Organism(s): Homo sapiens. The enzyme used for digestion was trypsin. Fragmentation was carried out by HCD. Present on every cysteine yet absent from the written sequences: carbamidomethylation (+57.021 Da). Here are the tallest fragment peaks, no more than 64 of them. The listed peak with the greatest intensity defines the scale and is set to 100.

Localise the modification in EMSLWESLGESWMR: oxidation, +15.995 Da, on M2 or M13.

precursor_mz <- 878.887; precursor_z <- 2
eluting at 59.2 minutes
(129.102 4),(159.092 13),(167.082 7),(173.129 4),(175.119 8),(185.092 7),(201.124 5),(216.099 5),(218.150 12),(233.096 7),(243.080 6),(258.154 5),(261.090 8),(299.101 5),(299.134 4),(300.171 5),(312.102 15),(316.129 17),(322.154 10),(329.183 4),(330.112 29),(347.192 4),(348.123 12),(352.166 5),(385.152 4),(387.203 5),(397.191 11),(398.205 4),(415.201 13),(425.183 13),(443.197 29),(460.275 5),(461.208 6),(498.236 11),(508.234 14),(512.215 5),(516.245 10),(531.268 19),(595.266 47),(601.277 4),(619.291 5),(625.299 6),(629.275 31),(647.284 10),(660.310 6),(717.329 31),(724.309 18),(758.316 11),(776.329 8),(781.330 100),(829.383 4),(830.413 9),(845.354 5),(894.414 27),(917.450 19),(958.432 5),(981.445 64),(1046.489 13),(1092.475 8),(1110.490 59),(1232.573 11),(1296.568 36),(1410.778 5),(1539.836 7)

Ion(s) y6 at 781.330, y8 at 981.445 and y9 at 1110.490: match for M13, no match for M2. So it is M13: EMSLWESLGESWM[+15.9949]R.

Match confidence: confident, 99%
Matched peaks: y1 175.119, y2 322.154, y3 508.234, y4 595.266, y5 724.309, y6 781.330, y7 894.414, y8 981.445, y9 1110.490, y10 1296.568, b2 261.090, b3 348.123, b4 461.208, b5 647.284, b6 776.329, y2-CH4SO 258.154, y4-CH4SO 531.268, y5-CH4SO 660.310, y6-CH4SO 717.329, y7-CH4SO 830.413, y8-CH4SO 917.450, y9-CH4SO 1046.489, y9-H2O 1092.475, y10-CH4SO 1232.573, b2-H2O 243.080, b3-H2O 330.112, b4-H2O 443.197, b5-H2O 629.275, b6-H2O 758.316, b7-H2O 845.354, b8-H2O 958.432, a2 233.096, a5 619.291, int. SL-CO 173.129, int. SL 201.124, int. LW 300.171, int. WE 316.129, int. SLW 387.203, int. SLWE 516.245, imm W 159.092